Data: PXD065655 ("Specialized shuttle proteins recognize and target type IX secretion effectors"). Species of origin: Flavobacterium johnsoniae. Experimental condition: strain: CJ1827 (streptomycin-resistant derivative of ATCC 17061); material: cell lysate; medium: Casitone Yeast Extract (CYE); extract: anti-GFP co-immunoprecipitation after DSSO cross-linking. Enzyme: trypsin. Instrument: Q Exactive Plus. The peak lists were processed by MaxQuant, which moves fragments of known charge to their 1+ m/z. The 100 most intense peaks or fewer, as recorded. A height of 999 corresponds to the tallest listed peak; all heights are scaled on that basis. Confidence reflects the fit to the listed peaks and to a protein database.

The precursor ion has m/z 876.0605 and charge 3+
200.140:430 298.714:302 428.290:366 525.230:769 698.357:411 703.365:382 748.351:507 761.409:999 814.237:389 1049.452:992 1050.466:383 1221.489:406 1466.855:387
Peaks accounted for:
748.35 b7
1049.45 b9
Potential peptides: {"NMQGGFIWDWVDQGFQGIDEAGR": "low, 60%", "none of these": "low, 40%"}